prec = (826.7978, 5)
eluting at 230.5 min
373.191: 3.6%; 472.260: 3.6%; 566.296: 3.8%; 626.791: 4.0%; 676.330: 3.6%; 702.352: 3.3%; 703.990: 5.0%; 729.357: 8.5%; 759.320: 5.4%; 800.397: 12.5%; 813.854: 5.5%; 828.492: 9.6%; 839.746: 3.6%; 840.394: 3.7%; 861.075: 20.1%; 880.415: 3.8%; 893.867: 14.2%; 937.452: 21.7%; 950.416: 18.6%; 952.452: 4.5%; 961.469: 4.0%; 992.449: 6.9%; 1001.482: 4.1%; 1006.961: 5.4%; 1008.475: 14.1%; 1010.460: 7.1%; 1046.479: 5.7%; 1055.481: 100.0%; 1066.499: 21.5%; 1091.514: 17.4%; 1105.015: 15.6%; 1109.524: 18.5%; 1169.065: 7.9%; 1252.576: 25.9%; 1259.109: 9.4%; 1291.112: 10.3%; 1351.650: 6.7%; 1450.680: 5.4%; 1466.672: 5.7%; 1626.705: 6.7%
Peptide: VGIEQTHDAGTPITEPM(ox)KVPLLC(cam)C(cam)DVWEHAYYLDR (99%)
Calculated mass: 4128.9384 Da
Error: +3.4 ppm
Share of listed intensity explained: 90%
Cleavages seen: 19 of 34
Protein match: Superoxide dismutase (BN1205_101410, A0A0F7V5R2)
Residues: 138-172
Species: Toxoplasma gondii
Observed mass: 4128.953 Da
Residues whose order the peaks leave open: V1-D8, A9-G10, P12-E15, P16-M17, Y32-R35
Peak identities: 1055.481 is y16 2+; 1252.576 is y9; 937.452 is y7; 1066.499 is y8; 861.075 is y20 3+; 950.416 is y14 2+; 1109.524 is b11; 1091.514 is b11-H2O; 1105.015 is y17 2+; 893.867 is y13 2+; 1008.475 is b10; 800.397 is y6; 1291.112 is y20 2+; 1259.109 is y20-CH4SO 2+; 729.357 is y5; 1169.065 is y18 2+; 1351.650 is y10; 1626.705 is y12; 1046.479 is y16-H2O 2+; 1466.672 is y11; 813.854 is y12 2+; 1006.961 is y15 2+; 759.320 is internal-PLLC(cam)C(cam)D; 703.990 is y16 3+; 961.469 is b18 2+; 626.791 is y9 2+; 880.415 is b8; 566.296 is y4; 676.330 is y10 2+; 373.191 is internal-PM(ox)K; 472.260 is internal-PM(ox)KV; 702.352 is b14-NH3 2+

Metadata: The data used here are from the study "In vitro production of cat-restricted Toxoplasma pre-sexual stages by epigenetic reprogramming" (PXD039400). Species listed for the study: Homo sapiens and Toxoplasma gondii RH. The sample: strain: RH AP2XII-1 mAID / AP2XI-2 mAID; material: infected human foreskin fibroblast cells; genotype: AP2XII-1 and AP2XI-2 conditional double knockdown (auxin-inducible degron); treatment: indole-3-acetic acid (AP2 depletion); time: 48 h; medium: DMEM with 10% fetal bovine serum. Protease for the digest: trypsin. Instrument used: Q Exactive HF.